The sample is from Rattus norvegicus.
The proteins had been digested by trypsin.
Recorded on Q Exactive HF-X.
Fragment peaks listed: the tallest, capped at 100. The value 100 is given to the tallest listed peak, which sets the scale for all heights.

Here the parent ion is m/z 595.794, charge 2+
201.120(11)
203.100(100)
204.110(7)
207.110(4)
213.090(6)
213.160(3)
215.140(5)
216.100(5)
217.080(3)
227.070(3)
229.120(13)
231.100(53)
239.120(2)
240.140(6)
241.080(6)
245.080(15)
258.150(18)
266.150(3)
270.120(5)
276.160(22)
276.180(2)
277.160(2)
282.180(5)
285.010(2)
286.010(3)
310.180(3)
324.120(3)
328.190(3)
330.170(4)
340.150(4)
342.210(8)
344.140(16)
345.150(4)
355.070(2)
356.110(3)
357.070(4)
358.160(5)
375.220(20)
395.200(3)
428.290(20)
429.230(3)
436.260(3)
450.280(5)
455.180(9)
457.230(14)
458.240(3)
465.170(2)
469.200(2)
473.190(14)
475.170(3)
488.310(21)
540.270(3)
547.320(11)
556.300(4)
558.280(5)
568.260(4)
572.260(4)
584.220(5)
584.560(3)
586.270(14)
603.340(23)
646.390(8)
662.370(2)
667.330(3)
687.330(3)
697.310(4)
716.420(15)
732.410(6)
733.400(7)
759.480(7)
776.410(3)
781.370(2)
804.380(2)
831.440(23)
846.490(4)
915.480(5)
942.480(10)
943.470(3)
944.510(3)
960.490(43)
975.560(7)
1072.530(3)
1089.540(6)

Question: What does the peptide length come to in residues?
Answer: 10 residues.

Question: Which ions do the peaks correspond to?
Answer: 276.16 is y2 +EK; 375.22 is y3 +V; 488.31 is y4 +L; 603.34 is y5 +D; 716.42 is y6 +L; 831.44 is y7 +D; 960.49 is y8 +E; 1089.54 is y9 +E; 231.10 is b2 +TE; 475.17 is b4 +ED; 258.15 is y2-H2O; 942.48 is y8-H2O; 943.47 is y8-NH3; 1072.53 is y9-NH3; 213.09 is b2-H2O; 203.10 is a2; 213.16 is int(LV); 229.12 is int(DL); 245.08 is int(ED); 328.19 is int(DLV); 340.15 is int(EDL-H2O); 358.16 is int(EDL); 457.23 is int(DLDL); 473.19 is int(EDLD)

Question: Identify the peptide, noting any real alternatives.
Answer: TEEDLDLVEK [confident, 99%]